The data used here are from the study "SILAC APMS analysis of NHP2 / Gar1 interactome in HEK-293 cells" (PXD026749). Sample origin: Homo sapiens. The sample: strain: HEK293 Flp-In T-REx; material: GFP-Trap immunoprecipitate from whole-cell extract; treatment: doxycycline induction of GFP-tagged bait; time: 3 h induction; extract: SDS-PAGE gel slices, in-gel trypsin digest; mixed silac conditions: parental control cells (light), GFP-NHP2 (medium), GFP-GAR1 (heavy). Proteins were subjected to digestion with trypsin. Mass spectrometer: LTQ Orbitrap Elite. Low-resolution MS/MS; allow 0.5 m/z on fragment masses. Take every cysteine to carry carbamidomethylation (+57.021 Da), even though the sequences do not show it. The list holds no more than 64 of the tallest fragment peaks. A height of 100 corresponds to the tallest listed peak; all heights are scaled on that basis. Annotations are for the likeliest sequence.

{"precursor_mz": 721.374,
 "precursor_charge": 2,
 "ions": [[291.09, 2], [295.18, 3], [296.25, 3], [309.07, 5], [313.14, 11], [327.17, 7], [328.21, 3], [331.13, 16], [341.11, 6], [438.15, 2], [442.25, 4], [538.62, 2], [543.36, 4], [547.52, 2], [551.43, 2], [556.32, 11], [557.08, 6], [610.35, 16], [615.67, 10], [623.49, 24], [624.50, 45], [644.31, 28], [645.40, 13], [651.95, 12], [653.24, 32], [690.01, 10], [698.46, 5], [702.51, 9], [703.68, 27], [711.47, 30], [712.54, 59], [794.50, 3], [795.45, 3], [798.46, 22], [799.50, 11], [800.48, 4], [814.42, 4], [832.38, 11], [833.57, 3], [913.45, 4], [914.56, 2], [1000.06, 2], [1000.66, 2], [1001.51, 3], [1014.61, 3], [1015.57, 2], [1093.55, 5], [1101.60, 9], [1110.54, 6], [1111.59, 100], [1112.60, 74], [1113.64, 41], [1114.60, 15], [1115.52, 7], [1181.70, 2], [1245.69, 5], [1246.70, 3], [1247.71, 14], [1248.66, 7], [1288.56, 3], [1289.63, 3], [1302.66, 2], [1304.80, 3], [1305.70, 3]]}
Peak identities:
341.11	y2 +WK[Label:13C(6)15N(2)]
442.25	y3 +T
610.35	y5 +PA
711.47	y6 +T
798.46	y7 +S
913.45	y8 +D
1014.61	y9 +T
1111.59	y10 +P
556.32	y10++
1247.71	y11 +K[Label:13C(6)15N(2)]
624.50	y11++
1304.80	y12 +G
653.24	y12++
331.13	b3 +HGK[Label:13C(6)15N(2)]
644.31	b6 +PTD
832.38	b8 +ST
1000.66	b10 +PA
1101.60	b11 +T
1093.55	y10-H2O
313.14	b3-H2O
814.42	b8-H2O
712.54	precursor-H2O++
645.40	b6 13C
799.50	y7 13C
833.57	b8 13C
914.56	y8 13C
1015.57	y9 13C
1112.60	y10 13C
1248.66	y11 13C
1305.70	y12 13C
Suggested sequence: HGK[Label:13C(6)15N(2)]PTDSTPATWK[Label:13C(6)15N(2)], confident, 99%
Monoisotopic mass: 1440.7332 Da | Protein: H/ACA ribonucleoprotein complex subunit DKC1 (DKC1, O60832) | Location: 401-413